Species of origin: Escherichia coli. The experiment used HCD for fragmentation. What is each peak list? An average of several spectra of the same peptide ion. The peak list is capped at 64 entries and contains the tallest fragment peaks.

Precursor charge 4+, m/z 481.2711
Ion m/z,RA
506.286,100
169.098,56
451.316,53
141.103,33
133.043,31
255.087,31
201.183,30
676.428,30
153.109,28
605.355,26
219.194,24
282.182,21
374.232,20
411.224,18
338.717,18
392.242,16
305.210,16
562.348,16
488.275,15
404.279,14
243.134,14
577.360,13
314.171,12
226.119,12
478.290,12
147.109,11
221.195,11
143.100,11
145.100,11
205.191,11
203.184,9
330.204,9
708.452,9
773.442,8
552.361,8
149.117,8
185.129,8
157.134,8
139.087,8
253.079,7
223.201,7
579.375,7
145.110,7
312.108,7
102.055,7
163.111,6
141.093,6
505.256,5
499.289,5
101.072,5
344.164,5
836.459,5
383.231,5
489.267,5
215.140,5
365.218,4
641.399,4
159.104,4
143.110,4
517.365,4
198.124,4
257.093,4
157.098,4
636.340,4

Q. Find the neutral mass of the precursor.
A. The neutral mass is 1921.055 Da, from (m/z − 1.00728) × 4.

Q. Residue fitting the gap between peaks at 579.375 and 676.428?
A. That is a gap of 97.053, so it matches proline (P) (residue mass 97.053).

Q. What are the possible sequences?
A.
1) [+304.2054]-SNVPALEAC[+57.0215]PQK[+304.2054], probability 99%

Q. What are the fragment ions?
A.
ion	m/z
Imm-Q	101.072
Imm-E	102.055
Imm-C(cam)	133.043
internal PAL	282.182
tag ion	305.210
internal ALE	314.171
y3-NH3++	330.204
y3++	338.717
b1	392.242
internal PALE	411.224
y1	451.316
a2	478.290
b2-H2O	488.275
b2	506.286
y2-NH3	562.348
a3	577.360
y2	579.375
b3	605.355
y3	676.428
b5	773.442
y4	836.459

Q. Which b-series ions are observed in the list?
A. b1, b2, b3 and b5.